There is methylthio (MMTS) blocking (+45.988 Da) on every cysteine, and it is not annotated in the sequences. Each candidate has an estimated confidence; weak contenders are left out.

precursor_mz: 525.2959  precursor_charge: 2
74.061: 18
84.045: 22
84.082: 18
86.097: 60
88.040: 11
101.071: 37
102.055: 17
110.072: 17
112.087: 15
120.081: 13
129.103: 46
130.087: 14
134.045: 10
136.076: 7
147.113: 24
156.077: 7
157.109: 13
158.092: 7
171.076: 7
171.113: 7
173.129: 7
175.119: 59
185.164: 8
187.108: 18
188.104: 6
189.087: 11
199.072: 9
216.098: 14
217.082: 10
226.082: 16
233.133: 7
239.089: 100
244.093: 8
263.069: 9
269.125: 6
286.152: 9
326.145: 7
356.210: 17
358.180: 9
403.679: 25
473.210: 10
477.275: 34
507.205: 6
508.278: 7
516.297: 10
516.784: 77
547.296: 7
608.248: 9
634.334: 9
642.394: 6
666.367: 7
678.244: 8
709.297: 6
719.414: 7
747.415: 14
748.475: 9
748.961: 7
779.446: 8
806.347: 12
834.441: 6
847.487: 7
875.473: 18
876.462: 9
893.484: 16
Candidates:
* RNIYSLQR (prob. 0.99)
Mods: none; Formula: C45H76N16O13; Precursor mass error: -0.5 ppm; Bond coverage: 7 of 7; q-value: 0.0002; Protein: Pre-mRNA-splicing factor CWC25 homolog (CWC25, Q9NXE8); Protein positions: 406-413; Precursor neutral mass: 1048.577 Da
Ions assigned:
immonium Q-NH3: 84.045
immonium L/I: 86.097
immonium Q: 101.071
immonium R-NH3: 112.087
immonium Y: 136.076
y1-H2O: 157.109
y1-NH3: 158.092
y1: 175.119
y2-NH3: 286.152
internal IYSL: 477.275
p-H2O²⁺: 516.297
p-NH3²⁺: 516.784
b4: 547.296
b5: 634.334
y5: 666.367
b6: 747.415
y6: 779.446
b7: 875.473
y7-NH3: 876.462
y7: 893.484

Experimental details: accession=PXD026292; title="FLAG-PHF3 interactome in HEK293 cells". Source species: Homo sapiens. The study identifies PHF3 as a reader of the phosphorylated RNA polymerase II C-terminal domain and a regulator of transcription and mRNA stability. This dataset maps the PHF3 interactome: FLAG-tagged PHF3 was transiently expressed in HEK293T cells and immunoprecipitated with anti-FLAG beads, with empty-vector immunoprecipitations as controls, across several independent experiments. Proteins were cut into peptides with trypsin. MS/MS on Q Exactive, fragmentation by HCD.